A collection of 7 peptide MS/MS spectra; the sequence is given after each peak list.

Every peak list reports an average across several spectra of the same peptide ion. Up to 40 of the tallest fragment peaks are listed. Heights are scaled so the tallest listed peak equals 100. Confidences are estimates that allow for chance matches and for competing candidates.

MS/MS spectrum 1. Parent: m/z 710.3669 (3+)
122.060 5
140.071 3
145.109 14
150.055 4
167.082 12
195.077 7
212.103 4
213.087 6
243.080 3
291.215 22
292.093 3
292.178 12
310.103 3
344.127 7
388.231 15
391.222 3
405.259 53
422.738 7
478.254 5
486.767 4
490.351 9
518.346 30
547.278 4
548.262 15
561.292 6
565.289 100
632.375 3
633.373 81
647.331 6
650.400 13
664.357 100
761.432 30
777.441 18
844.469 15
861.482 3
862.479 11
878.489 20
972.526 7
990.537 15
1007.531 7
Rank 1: [iTRAQ4plex]-FILDQTQMETIVC[Carbamidomethyl]DK[iTRAQ4plex] 99%
Calculated monoisotopic mass: 2128.0788 Da
Identified fragments: 145.11 tag ion; 291.22 y1; 292.18 b1; 388.23 y2-H2O; 405.26 b2; 490.35 a3; 518.35 b3; 548.26 y3-H2O; 633.37 b4; 647.33 y4-H2O; 761.43 b5; 844.47 b6-H2O; 862.48 b6; 972.53 b7-H2O; 990.54 b7

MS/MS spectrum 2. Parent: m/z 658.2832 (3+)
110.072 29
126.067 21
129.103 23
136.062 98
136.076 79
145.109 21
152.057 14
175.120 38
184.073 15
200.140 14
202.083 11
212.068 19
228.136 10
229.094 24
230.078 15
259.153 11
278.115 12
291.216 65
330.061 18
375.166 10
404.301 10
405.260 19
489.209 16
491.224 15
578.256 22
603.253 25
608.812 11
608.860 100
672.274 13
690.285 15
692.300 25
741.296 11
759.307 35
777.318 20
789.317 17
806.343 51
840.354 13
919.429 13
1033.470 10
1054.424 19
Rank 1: [iTRAQ4plex]-DDNNSSYNINNSSNDR 99%
Calculated monoisotopic mass: 1971.8276 Da
Identified fragments: 136.08 Y immonium; 145.11 tag ion; 175.12 y1; 184.07 int. NS-H2O; 200.14 int. NI-CO; 202.08 int. NS; 228.14 int. NI; 229.09 int. NN; 230.08 int. DN; 278.12 int. YN; 375.17 b2; 489.21 b3; 491.22 y4; 578.26 y5; 603.25 b4; 672.27 b5-H2O; 690.29 b5; 692.30 y6; 759.31 b6-H2O; 777.32 b6; 789.32 y7-NH3; 806.34 y7; 919.43 y8; 1033.47 y9; 1054.42 b8

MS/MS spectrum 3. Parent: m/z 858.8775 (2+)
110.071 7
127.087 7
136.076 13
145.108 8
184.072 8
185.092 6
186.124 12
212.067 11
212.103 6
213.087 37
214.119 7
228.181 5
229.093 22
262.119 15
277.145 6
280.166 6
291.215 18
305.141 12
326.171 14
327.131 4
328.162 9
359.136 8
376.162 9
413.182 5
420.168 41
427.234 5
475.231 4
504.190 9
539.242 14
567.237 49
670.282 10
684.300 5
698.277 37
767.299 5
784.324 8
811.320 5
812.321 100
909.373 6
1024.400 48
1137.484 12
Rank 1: [iTRAQ4plex]-C[Carbamidomethyl]DFMNPDLFNNVS 99%
Calculated monoisotopic mass: 1715.7405 Da
Identified fragments: 145.11 tag ion; 185.09 int. PD-CO; 186.12 int. NV-CO; 212.10 int. NP; 213.09 int. PD; 214.12 int. NV; 229.09 int. NN; 262.12 int. FN; 277.15 a1; 305.14 b1; 326.17 int. PDL; 327.13 int. NPD; 328.16 int. NNV; 376.16 int. FNN; 420.17 b2; 475.23 int. FNNV; 539.24 a3; 567.24 b3; 670.28 a4; 698.28 b4; 784.32 a5; 812.32 b5; 909.37 b6; 1024.40 b7; 1137.48 b8

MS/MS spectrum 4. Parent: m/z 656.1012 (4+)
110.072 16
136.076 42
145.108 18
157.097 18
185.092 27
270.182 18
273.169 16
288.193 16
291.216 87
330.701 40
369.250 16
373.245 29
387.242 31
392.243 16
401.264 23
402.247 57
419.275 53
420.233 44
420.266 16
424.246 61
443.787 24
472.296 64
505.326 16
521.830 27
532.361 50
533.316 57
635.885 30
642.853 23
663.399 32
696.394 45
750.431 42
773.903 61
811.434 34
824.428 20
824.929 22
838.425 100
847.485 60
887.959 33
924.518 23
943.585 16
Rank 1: [iTRAQ4plex]-GAFLYANMK[iTRAQ4plex]FDEVPSMLQK[iTRAQ4plex] 99%
Calculated monoisotopic mass: 2620.3759 Da; Species: Plasmodium falciparum
Identified fragments: 136.08 Y immonium; 145.11 tag ion; 157.10 int. PS-CO; 185.09 int. PS; 273.17 b2; 291.22 y1; 392.24 a3; 401.26 y2-H2O; 402.25 y2-NH3; 419.28 y2; 420.23 b3; 424.25 y6(2+); 505.33 a4; 532.36 y3; 533.32 b4; 642.85 b9(2+); 663.40 y4; 750.43 y5; 773.90 b11(2+); 838.43 b12(2+); 847.49 y6; 887.96 b13(2+)

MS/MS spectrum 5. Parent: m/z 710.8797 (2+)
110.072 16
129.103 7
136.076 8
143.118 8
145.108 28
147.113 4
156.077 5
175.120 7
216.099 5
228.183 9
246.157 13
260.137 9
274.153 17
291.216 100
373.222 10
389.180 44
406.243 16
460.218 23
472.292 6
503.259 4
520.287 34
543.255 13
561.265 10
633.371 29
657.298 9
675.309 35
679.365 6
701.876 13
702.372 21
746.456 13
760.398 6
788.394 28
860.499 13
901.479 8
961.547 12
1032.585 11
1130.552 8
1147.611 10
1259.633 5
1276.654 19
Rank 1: [iTRAQ4plex]-EDATNLLNDK[iTRAQ4plex] 99%
Calculated monoisotopic mass: 1419.7449 Da
Identified fragments: 145.11 tag ion; 216.10 int. TN; 246.16 a1; 274.15 b1; 291.22 y1; 389.18 b2; 406.24 y2; 460.22 b3; 503.26 y3-NH3; 520.29 y3; 543.26 b4-H2O; 561.27 b4; 633.37 y4; 657.30 b5-H2O; 675.31 b5; 701.88 prec-H2O(2+); 702.37 prec-NH3(2+); 746.46 y5; 760.40 a6; 788.39 b6; 860.50 y6; 901.48 b7; 961.55 y7; 1032.59 y8; 1130.55 b9; 1147.61 y9

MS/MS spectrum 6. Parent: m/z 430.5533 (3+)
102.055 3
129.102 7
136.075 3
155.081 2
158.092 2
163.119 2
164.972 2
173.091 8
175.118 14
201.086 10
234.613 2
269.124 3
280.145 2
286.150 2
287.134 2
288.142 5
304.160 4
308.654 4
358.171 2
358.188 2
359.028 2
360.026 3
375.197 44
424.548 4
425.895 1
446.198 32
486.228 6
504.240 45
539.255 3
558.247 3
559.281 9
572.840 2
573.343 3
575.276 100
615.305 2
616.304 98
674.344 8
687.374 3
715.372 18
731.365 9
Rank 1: [iTRAQ4plex]-DADIGVAEAER 99%
Calculated monoisotopic mass: 1288.6381 Da
Identified fragments: 102.06 E immonium; 158.09 y1-NH3; 173.09 int. AE-CO; 175.12 y1; 201.09 int. AE; 286.15 y2-H2O; 287.13 y2-NH3; 288.14 y5(2+); 304.16 y2; 358.17 y3-NH3; 375.20 y3; 424.55 prec-H2O(3+); 446.20 b3; 486.23 y4-H2O; 504.24 y4; 558.25 y5-NH3; 559.28 b4; 575.28 y5; 616.30 b5; 674.34 y6; 687.37 a6; 715.37 b6; 731.37 y7

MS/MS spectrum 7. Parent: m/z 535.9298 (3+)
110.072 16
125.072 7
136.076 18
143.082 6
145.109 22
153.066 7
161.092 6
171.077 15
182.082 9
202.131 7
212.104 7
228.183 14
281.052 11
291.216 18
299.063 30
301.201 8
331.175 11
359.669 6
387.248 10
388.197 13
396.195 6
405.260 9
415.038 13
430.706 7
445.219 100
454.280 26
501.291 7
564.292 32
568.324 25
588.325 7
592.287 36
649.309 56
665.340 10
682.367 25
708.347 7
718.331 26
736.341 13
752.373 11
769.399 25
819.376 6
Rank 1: [iTRAQ4plex]-GEGGFGSTSNNK[iTRAQ4plex]Y 99%
Calculated monoisotopic mass: 1604.7674 Da
Identified fragments: 136.08 Y immonium; 145.11 tag ion; 182.08 y1; 202.13 b1; 331.18 b2; 387.25 int. NK[iTRAQ4plex]; 388.20 b3; 445.22 b4; 454.28 y2; 501.29 int. NNK[iTRAQ4plex]; 564.29 a5; 568.32 y3; 588.33 int. SNNK[iTRAQ4plex]; 592.29 b5; 649.31 b6; 665.34 y4-NH3; 682.37 y4; 708.35 a7; 718.33 b7-H2O; 736.34 b7; 752.37 y5-NH3; 769.40 y5; 819.38 b8-H2O

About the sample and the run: The sample originates from Plasmodium falciparum. Peptide fragmentation: HCD.